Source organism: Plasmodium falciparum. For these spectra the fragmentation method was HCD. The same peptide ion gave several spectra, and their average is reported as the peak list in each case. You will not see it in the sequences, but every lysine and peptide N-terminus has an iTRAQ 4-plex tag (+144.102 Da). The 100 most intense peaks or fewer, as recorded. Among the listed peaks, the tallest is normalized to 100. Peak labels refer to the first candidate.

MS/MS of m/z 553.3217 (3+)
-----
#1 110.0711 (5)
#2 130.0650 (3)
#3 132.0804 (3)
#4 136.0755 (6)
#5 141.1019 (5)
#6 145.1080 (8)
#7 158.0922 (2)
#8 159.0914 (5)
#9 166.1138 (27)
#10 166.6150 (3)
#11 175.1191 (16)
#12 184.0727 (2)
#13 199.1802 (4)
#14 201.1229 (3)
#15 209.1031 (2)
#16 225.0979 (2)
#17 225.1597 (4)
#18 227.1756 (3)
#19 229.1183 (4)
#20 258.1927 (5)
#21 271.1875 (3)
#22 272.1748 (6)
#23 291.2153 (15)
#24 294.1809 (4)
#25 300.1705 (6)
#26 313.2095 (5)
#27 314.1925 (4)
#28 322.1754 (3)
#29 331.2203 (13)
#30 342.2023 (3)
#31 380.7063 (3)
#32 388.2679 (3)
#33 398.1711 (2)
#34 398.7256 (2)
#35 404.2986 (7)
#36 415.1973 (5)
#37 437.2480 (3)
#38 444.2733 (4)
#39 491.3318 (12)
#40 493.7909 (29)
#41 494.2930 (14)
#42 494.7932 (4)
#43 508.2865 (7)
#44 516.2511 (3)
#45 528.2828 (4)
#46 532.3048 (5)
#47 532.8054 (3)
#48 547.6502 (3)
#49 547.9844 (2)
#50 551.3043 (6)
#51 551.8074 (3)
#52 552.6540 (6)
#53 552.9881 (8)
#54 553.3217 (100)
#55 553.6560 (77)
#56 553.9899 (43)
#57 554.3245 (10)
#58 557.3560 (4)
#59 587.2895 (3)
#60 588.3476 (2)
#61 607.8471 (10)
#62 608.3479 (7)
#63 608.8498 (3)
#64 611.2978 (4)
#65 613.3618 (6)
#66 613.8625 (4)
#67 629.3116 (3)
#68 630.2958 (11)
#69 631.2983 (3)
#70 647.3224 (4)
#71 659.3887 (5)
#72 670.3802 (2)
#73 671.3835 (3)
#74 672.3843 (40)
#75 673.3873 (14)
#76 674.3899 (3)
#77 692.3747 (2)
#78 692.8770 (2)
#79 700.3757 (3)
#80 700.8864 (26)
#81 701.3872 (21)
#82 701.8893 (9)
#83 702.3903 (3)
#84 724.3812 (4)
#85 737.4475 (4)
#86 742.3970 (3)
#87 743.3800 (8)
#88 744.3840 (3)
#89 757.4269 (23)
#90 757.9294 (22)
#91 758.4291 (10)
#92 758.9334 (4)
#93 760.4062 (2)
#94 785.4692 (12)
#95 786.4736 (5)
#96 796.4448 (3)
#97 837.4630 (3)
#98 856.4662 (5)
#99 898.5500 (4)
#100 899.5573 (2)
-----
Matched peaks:
145.11 cleaved tag
158.09 y1-NH3
159.09 immonium W
166.11 y2^2+
166.62 y2^2+ 13C
175.12 y1
199.18 int. IL-CO
201.12 int. LD-CO
227.18 int. IL
229.12 int. LD
258.19 b1
272.17 int. WL-CO
300.17 int. WL
313.21 y2-H2O
314.19 y2-NH3
331.22 y2
342.20 int. LDI
380.71 y6^2+
415.20 int. WLD
437.25 y7^2+
444.27 b2
493.79 y8^2+
494.29 y8^2+ 13C
494.79 y8^2+ 13C2
516.25 y4-NH3
528.28 int. WLDI
547.65 parent-NH3^3+
547.98 parent-NH3^3+ 13C
551.30 y9^2+
551.81 y9^2+ 13C
553.32 parent^3+
553.66 parent^3+ 13C
553.99 parent^3+ 13C2
554.32 parent^3+ 13C3
557.36 b3
607.85 y10^2+
608.35 y10^2+ 13C
608.85 y10^2+ 13C2
629.31 y5-H2O
630.30 y5-NH3
631.30 y5-NH3 13C
647.32 y5
672.38 b4
673.39 b4 13C
674.39 b4 13C2
692.37 y11-NH3^2+
692.88 y11-NH3^2+ 13C
700.89 y11^2+
701.39 y11^2+ 13C
701.89 y11^2+ 13C2
702.39 y11^2+ 13C3
743.38 y6-NH3
744.38 y6-NH3 13C
760.41 y6
785.47 b5
786.47 b5 13C
856.47 y7-NH3
898.55 b6
899.56 b6 13C
Peptide call: LWLDILLNSDRR
Confidence: 99%
Modifications: only the fixed ones; Elemental formula: C72[13C]3H124N21[15N]O20; Explained intensity: 74%; Backbone bonds with an ion: 9 of 11